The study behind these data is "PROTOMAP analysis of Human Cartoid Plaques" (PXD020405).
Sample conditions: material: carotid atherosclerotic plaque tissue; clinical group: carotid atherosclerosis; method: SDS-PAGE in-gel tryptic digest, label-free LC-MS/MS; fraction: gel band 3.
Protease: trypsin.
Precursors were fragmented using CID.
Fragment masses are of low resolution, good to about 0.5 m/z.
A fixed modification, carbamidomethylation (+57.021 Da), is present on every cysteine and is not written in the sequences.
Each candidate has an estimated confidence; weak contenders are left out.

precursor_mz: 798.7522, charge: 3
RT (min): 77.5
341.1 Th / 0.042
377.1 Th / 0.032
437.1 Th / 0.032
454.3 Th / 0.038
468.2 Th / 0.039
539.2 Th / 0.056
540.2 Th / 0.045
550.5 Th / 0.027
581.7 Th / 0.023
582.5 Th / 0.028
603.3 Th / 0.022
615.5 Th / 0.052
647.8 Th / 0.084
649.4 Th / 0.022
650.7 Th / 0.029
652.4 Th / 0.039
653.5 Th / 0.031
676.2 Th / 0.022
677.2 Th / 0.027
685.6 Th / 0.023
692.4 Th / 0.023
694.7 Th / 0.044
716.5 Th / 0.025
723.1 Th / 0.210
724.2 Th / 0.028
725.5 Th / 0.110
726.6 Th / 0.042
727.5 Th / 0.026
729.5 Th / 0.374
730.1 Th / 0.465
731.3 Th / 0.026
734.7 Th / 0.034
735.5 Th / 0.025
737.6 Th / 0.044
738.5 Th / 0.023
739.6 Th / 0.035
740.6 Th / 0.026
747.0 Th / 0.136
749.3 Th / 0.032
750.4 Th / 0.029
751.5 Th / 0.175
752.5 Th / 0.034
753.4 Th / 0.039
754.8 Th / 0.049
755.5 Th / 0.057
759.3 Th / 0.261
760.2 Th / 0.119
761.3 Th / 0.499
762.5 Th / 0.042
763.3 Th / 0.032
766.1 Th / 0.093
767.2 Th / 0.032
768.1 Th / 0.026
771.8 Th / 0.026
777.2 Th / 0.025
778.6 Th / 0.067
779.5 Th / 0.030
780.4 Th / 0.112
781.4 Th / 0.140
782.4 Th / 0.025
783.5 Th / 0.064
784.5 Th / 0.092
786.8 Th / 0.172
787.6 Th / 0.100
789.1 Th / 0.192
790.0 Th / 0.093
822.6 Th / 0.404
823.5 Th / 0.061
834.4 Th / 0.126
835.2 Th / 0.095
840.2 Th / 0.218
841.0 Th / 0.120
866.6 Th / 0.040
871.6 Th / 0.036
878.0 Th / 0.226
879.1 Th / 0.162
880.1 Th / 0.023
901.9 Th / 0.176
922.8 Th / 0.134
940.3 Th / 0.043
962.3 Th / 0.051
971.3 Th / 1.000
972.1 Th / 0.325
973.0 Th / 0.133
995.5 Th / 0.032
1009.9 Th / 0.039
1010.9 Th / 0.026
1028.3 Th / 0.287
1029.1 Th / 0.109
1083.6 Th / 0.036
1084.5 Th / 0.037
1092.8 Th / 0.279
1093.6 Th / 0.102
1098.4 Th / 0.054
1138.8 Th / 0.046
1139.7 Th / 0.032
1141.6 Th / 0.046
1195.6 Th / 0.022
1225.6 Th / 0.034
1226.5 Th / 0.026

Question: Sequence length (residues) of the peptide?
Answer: The peptide is 24 residues long.

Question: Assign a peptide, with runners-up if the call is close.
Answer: LPENPSLAQGSAGTLPASSRPTSR (confidence 99%)

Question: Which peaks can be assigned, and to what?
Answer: b4 454.3; y20³⁺ 647.8; y15²⁺ 723.1; b7 751.5; b7 isotope 752.5; y23³⁺ 761.3; y16²⁺ 786.8; y17²⁺ 822.6; y19²⁺ 922.8; y20²⁺ 971.3; y21²⁺ 1028.3; y22²⁺ 1092.8

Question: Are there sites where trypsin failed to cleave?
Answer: None were missed.

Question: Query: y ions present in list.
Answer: y15, y16, y17, y19, y20, y21, y22 and y23.

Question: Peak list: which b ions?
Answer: b4 and b7.